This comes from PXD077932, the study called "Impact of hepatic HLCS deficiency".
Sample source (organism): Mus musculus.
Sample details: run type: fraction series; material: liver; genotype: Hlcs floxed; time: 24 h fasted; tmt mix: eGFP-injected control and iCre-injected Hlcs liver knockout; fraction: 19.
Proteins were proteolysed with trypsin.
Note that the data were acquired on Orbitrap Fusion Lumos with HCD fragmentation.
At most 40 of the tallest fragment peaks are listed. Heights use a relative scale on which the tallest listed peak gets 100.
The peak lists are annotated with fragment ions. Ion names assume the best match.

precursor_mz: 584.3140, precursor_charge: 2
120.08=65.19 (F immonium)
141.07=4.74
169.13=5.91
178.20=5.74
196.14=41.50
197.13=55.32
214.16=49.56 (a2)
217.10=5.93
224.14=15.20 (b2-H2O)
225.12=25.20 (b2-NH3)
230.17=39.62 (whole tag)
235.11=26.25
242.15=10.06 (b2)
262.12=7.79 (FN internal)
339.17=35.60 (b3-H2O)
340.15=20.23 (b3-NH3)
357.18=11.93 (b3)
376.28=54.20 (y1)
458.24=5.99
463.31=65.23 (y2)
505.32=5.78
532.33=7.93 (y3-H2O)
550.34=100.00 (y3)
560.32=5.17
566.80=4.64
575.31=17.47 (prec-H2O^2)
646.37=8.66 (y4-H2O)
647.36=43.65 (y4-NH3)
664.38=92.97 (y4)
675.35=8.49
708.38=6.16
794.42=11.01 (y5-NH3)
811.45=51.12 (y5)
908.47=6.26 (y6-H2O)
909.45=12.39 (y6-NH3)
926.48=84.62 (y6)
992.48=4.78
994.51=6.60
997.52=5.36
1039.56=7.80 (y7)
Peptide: QLDFNSSK[+229.1629]
ID confidence: 0.99
PTMs: a TMT 6/10/11-plex tag on K8
Theoretical neutral mass: 1166.6134 Da
Precursor error: +0.0 ppm
Cleavages seen: 7 of 7
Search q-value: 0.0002
Source protein: Coatomer subunit alpha (Copa, Q8CIE6)
Residues: 343-350
Species: Mus musculus